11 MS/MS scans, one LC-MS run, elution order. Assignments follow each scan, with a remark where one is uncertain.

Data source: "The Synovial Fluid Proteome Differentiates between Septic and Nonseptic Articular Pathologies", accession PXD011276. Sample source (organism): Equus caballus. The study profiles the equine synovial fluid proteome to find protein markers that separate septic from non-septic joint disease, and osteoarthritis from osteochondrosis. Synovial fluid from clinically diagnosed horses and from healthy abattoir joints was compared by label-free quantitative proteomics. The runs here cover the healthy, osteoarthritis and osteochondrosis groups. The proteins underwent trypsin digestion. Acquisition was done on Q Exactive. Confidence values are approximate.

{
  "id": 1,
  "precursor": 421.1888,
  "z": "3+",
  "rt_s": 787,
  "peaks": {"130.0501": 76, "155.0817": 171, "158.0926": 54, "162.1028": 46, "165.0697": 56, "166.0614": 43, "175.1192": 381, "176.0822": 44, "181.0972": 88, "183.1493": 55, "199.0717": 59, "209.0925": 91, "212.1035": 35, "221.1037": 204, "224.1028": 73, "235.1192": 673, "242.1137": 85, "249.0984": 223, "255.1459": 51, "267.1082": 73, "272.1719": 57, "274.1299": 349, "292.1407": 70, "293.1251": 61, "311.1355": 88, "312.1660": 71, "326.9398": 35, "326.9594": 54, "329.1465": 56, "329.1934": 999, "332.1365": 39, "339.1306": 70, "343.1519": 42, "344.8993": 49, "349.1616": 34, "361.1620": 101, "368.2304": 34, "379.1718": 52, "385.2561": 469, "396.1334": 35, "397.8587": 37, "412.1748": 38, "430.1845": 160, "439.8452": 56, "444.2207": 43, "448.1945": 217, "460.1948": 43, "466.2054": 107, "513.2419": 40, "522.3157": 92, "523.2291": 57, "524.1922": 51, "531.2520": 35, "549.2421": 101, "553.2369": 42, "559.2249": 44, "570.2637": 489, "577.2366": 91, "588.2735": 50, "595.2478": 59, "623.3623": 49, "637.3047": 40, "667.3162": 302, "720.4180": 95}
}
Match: no peptide assigned

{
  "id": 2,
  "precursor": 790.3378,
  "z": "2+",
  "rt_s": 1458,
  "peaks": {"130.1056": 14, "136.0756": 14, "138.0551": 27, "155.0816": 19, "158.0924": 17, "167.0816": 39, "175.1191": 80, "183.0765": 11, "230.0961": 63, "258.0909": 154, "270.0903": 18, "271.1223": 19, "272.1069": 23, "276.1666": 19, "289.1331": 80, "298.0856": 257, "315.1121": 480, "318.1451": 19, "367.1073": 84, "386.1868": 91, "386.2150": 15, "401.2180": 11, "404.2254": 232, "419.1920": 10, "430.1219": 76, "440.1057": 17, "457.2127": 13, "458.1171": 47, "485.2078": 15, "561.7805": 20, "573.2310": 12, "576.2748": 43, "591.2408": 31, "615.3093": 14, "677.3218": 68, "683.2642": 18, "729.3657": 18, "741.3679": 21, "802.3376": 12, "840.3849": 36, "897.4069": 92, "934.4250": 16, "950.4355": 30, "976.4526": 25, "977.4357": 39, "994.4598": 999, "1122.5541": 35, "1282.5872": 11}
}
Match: C[+39.9949]GPC[+57.0215]KPGYTGDQTR
Probability correct: 70%
Next best: anything else - 30%
Identified fragments: 136.08 is imm Y, 155.08 is int(GP), 158.09 is y1-NH3, 175.12 is y1, 230.10 is int(PC[+57.0215]-CO), 258.09 is int(PC[+57.0215]), 270.09 is a3, 276.17 is y2, 289.13 is int(C[+57.0215]K), 298.09 is b3, 315.11 is int(GPC[+57.0215]), 318.15 is int(PGY), 386.19 is int(PC[+57.0215]K), 386.22 is y3-H2O, 404.23 is y3, 419.19 is int(PGYT), 430.12 is a4, 440.11 is b4-H2O, 458.12 is b4, 561.78 is y10++, 576.27 is y5, 591.24 is int(PGYTGD), 677.32 is y6, 683.26 is b6, 840.38 is y7, 897.41 is y8, 976.45 is y9-H2O, 977.44 is y9-NH3, 994.46 is y9, 1122.55 is y10, 1282.59 is y11

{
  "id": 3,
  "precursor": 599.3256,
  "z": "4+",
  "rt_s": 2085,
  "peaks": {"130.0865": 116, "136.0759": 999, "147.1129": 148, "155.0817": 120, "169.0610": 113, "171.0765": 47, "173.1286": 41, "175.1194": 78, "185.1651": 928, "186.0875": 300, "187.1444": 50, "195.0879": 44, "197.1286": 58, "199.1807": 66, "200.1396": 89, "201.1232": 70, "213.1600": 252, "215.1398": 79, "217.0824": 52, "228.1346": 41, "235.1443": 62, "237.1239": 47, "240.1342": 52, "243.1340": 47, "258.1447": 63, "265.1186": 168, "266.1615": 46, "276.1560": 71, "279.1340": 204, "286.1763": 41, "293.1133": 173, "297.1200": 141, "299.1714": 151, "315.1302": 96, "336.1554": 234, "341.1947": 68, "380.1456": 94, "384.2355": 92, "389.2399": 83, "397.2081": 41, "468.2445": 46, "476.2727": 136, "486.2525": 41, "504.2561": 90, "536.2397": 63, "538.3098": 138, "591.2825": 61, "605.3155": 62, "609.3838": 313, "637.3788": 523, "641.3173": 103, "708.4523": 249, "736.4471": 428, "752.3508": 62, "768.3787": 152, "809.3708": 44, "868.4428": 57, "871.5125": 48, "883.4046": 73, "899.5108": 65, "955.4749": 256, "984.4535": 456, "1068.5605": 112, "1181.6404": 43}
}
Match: [+57.0215]-GLRPGVVYEGQLISVQHYGHK
Probability correct: 70%
Next best: anything else - 30%
Identified fragments: 130.09 is y1-NH3, 136.08 is imm Y, 147.11 is y1, 200.14 is a2, 228.13 is b2, 266.16 is y2-H2O, 297.12 is int(EGQ-H2O), 299.17 is int(GQL), 315.13 is int(EGQ), 341.19 is y3, 384.24 is b3, 504.26 is y4, 538.31 is b5, 609.38 is a6, 637.38 is b6, 641.32 is y5, 708.45 is a7, 736.45 is b7, 752.35 is y6-NH3, 868.44 is y7, 871.51 is a8, 899.51 is b8, 955.47 is y8, 1068.56 is y9, 1181.64 is y10

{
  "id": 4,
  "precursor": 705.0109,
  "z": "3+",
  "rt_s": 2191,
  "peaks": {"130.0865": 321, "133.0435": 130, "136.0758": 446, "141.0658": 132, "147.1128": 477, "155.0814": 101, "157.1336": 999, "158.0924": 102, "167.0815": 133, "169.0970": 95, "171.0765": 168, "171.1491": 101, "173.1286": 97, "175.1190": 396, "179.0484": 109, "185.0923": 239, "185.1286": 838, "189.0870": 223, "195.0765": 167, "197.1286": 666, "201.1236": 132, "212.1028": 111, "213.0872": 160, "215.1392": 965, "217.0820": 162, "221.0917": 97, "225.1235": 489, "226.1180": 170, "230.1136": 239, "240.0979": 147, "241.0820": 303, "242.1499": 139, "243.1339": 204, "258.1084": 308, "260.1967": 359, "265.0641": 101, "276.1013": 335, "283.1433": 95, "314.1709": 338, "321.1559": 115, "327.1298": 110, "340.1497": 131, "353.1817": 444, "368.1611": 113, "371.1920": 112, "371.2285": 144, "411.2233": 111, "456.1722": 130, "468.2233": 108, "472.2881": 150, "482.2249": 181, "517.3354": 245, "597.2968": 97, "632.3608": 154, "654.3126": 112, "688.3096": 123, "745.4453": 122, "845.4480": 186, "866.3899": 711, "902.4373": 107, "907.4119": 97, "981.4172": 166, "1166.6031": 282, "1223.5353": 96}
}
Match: ELQEMSTQGSNYIN[+0.9840]KEIK
Probability correct: 90%
PTMs: deamidation on N14 | Calculated monoisotopic mass: 2112.0045 Da | Bonds covered: 8 of 17 | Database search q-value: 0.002
Identified fragments: 130.09 is y1-NH3, 136.08 is imm Y, 147.11 is y1, 215.14 is a2, 225.12 is b2-H2O, 243.13 is b2, 260.20 is y2, 353.18 is b3-H2O, 371.19 is b3, 371.23 is y3-H2O, 482.22 is b4-H2O, 517.34 is y4, 632.36 is y5, 745.45 is y6, 1166.60 is y10

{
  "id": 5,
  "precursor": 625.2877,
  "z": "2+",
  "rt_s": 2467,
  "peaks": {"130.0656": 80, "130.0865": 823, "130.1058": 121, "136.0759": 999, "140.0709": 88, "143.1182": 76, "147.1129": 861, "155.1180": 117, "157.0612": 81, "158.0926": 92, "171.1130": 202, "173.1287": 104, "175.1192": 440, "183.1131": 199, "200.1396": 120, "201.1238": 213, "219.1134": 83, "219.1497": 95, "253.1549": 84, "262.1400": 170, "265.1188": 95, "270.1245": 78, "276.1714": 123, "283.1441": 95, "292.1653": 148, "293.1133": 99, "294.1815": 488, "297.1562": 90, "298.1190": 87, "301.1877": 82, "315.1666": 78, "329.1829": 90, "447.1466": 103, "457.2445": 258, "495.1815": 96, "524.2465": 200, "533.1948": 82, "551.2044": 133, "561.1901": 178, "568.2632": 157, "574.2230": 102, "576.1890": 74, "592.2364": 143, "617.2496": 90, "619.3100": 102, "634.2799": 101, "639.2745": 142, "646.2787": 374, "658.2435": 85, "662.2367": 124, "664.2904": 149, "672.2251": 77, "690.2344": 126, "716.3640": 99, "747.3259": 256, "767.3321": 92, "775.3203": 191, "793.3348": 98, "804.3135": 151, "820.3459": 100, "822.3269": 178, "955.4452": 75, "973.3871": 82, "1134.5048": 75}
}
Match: ISNIPDEYFK plus an aluminium ion in place of three protons (+23.958 Da), site not determined
Probability correct: 90%
Identified fragments: 130.09 is y1-NH3, 136.08 is imm Y, 147.11 is y1, 173.13 is a2, 183.11 is b2-H2O, 201.12 is b2, 265.12 is int(EY-CO), 276.17 is y2-H2O, 293.11 is int(EY), 294.18 is y2, 297.16 is b3-H2O, 315.17 is b3, 457.24 is y3, 646.28 is b6-H2O, 664.29 is b6, 775.32 is b7-H2O, 793.33 is b7, 804.31 is y6-H2O, 822.33 is y6

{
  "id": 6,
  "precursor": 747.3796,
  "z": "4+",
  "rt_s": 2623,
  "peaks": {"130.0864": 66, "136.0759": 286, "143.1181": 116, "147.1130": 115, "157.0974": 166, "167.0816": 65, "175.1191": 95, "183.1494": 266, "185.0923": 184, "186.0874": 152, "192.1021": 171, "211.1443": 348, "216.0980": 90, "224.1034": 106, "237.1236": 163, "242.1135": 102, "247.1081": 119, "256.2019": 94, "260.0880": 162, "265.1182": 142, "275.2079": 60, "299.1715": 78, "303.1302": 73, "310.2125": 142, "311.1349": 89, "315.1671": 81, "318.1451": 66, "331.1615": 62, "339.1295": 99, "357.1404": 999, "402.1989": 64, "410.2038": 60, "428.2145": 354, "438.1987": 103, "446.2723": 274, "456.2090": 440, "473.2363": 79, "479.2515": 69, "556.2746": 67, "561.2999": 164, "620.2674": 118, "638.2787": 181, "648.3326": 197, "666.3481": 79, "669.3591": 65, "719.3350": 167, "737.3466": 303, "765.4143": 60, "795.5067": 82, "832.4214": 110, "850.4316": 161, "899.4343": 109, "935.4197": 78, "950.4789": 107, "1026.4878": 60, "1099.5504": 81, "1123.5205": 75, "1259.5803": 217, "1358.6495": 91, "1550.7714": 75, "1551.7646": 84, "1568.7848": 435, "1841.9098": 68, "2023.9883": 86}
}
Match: YTASSQVLLPSGDVPLVC[+57.0215]TVNHSN[+0.9840]GNKK
Probability correct: 98%
PTMs: carbamidomethylation on C18 and deamidation on N24 | Calculated monoisotopic mass: 2985.4866 Da | Bonds covered: 15 of 27 | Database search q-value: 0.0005
Identified fragments: 130.09 is y1-NH3, 136.08 is imm Y, 147.11 is y1, 157.10 is int(PS-CO), 167.08 is int(PS-H2O), 183.15 is int(LP-CO), 185.09 is int(PS), 211.14 is int(LP), 216.10 is int(SQ), 224.10 is int(PSG-H2O), 237.12 is a2, 242.11 is int(PSG), 247.11 is b2-H2O, 260.09 is int(SGD), 265.12 is b2, 275.21 is y2, 303.13 is int(SSQ), 310.21 is int(VPL), 315.17 is int(SQV), 318.15 is b3-H2O, 357.14 is int(PSGD), 402.20 is int(SSQV), 446.27 is y4, 456.21 is int(PSGDV), 561.30 is y5, 620.27 is b6-H2O, 638.28 is b6, 648.33 is y6, 719.34 is b7-H2O, 737.35 is b7, 832.42 is b8-H2O, 850.43 is b8, 899.43 is y8, 1099.55 is y10, 1259.58 is y11, 1358.65 is y12, 1550.77 is y14-H2O, 1551.76 is y14-NH3, 1568.78 is y14, 2023.99 is y19

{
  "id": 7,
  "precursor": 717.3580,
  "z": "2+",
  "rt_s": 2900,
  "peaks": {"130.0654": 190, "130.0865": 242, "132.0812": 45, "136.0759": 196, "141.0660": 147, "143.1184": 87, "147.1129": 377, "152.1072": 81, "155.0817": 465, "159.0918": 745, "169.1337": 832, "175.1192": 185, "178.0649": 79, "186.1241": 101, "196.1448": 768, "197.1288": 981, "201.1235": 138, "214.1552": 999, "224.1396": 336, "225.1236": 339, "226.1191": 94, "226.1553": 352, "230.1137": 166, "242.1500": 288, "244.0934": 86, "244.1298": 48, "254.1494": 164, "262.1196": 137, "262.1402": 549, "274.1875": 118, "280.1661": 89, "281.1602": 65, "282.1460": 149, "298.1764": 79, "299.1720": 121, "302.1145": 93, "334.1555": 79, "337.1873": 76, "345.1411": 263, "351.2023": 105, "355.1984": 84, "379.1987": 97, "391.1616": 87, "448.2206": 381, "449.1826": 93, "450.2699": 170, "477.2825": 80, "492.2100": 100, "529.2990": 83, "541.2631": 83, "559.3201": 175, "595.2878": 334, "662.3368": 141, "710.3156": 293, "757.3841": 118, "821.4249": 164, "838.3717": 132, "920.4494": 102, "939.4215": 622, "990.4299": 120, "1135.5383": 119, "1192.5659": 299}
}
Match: QLGPVTQDFWDK
Probability correct: 99%
PTMs: none | Calculated monoisotopic mass: 1432.6987 Da | Bonds covered: 9 of 11 | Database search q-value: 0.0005
Identified fragments: 130.09 is y1-NH3, 147.11 is y1, 155.08 is int(GP), 159.09 is imm W, 169.13 is int(PV-CO), 197.13 is int(PV), 201.12 is int(VT), 214.16 is a2, 224.14 is b2-H2O, 225.12 is b2-NH3, 230.11 is int(TQ), 242.15 is b2, 244.09 is int(QD), 244.13 is y2-H2O, 254.15 is int(GPV), 262.14 is y2, 280.17 is int(PVT-H2O), 281.16 is b3-H2O, 282.15 is b3-NH3, 298.18 is int(PVT), 299.17 is b3, 302.11 is int(WD), 334.16 is int(FW), 345.14 is int(TQD), 355.20 is int(GPVT), 379.20 is b4-NH3, 391.16 is int(QDF), 448.22 is y3, 449.18 is int(DFW), 477.28 is b5-H2O, 492.21 is int(TQDF), 541.26 is int(PVTQD), 595.29 is y4, 710.32 is y5, 838.37 is y6, 939.42 is y7, 1135.54 is y9, 1192.57 is y10

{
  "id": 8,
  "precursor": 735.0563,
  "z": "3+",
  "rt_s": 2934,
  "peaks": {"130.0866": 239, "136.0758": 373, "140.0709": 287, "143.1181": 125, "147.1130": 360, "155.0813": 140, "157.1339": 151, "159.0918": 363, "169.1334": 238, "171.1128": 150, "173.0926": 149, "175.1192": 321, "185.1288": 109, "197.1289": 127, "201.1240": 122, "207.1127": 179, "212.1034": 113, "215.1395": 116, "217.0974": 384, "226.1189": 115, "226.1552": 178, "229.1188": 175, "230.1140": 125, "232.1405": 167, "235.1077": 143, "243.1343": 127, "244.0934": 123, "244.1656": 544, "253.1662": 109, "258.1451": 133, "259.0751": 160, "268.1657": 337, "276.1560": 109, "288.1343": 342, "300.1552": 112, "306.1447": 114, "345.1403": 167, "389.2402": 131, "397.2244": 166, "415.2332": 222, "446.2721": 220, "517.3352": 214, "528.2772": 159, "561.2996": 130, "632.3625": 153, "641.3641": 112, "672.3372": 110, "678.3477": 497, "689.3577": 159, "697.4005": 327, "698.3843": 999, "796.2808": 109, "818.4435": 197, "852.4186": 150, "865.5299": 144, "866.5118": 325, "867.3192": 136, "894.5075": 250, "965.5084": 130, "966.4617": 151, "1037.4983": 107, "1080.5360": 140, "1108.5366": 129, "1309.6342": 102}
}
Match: LREQ[+0.9840]LGPVTQDFWDKLEK
Probability correct: 90%
PTMs: deamidation on Q4 | Calculated monoisotopic mass: 2202.1321 Da | Bonds covered: 12 of 17 | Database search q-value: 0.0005
Identified fragments: 130.09 is y1-NH3, 147.11 is y1, 159.09 is imm W, 253.17 is b2-NH3, 258.15 is y2-H2O, 268.17 is int(LGP), 276.16 is y2, 300.16 is int(Q[+0.9840]LG), 345.14 is int(TQD), 389.24 is y3, 517.34 is y4, 528.28 is b4, 632.36 is y5, 641.36 is b5, 698.38 is b6, 818.44 is y6, 866.51 is a8, 894.51 is b8, 965.51 is y7, 1080.54 is y8, 1309.63 is y10

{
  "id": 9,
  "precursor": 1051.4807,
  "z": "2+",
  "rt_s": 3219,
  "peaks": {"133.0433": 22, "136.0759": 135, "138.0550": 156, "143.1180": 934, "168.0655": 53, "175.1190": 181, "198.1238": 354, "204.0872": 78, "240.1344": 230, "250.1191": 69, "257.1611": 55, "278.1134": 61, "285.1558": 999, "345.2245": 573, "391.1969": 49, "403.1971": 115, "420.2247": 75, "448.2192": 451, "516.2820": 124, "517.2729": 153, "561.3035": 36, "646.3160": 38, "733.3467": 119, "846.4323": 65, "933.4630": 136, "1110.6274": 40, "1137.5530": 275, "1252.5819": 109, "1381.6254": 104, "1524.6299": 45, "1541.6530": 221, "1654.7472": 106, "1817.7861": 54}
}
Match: [+57.0215]-LNYIC[+57.0215]EDGFSLSEGDGIR
Probability correct: 70%
Next best: anything else - 30%
Identified fragments: 133.04 is imm C(cam), 136.08 is imm Y, 143.12 is a1, 175.12 is y1, 250.12 is int(NY-CO), 257.16 is a2, 278.11 is int(NY), 285.16 is b2, 345.22 is y3, 391.20 is int(NYI), 420.22 is a3, 448.22 is b3, 517.27 is y5, 561.30 is b4, 646.32 is y6, 733.35 is y7, 846.43 is y8, 933.46 is y9, 1137.55 is y11, 1252.58 is y12, 1381.63 is y13, 1524.63 is y14-NH3, 1541.65 is y14, 1654.75 is y15, 1817.79 is y16

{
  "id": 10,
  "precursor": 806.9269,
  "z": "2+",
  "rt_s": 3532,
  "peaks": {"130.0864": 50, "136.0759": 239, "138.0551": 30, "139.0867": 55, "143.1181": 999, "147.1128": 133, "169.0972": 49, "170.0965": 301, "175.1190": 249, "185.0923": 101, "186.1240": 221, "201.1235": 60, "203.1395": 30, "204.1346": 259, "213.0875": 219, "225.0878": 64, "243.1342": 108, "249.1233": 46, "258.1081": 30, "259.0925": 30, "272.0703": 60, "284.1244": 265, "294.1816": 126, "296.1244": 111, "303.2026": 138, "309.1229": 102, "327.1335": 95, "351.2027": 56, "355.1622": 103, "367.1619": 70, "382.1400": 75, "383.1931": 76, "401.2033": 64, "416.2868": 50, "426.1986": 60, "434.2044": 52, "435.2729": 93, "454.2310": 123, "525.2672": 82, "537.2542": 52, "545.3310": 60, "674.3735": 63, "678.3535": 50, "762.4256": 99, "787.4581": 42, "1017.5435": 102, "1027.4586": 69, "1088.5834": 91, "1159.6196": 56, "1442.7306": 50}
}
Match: [+57.0215]-LPDAAATELEELVGK
Probability correct: 90%
PTMs: carbamidomethylation on the N-terminus | Calculated monoisotopic mass: 1611.8356 Da | Bonds covered: 12 of 14 | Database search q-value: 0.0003
Identified fragments: 130.09 is y1-NH3, 143.12 is a1, 147.11 is y1, 185.09 is int(PD-CO), 186.12 is y2-H2O, 204.13 is y2, 213.09 is int(PD), 243.13 is int(EL), 258.11 is int(DAA), 259.09 is int(EE), 284.12 is int(PDA), 303.20 is y3, 355.16 is int(PDAA), 383.19 is b3, 416.29 is y4, 426.20 is int(PDAAA), 454.23 is b4, 525.27 is b5, 545.33 is y5, 674.37 is y6, 787.46 is y7, 1017.54 is y9, 1088.58 is y10, 1159.62 is y11, 1442.73 is y14

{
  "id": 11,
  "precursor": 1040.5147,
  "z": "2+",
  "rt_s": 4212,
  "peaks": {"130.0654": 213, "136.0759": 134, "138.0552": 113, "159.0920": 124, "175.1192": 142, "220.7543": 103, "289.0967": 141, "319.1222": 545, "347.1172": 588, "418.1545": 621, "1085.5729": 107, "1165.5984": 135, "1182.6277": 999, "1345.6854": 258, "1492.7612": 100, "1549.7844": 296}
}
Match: C[+57.0215]WALGFYPAEITLS[-18.0106]WQR
Probability correct: 35%
Next best: C[+57.0215]WALGFYPAEIT[-18.0106]LSWQR - 30%; C[+57.0215]WALGFYPAE[-18.0106]ITLSWQR - 25%; anything else - 10%
The site of the modification is ambiguous.
Identified fragments (top candidate): 136.08 is imm Y, 159.09 is imm W, 175.12 is y1, 319.12 is a2, 347.12 is b2, 418.15 is b3, 1085.57 is y9, 1165.60 is y10-NH3, 1182.63 is y10, 1345.69 is y11, 1492.76 is y12, 1549.78 is y13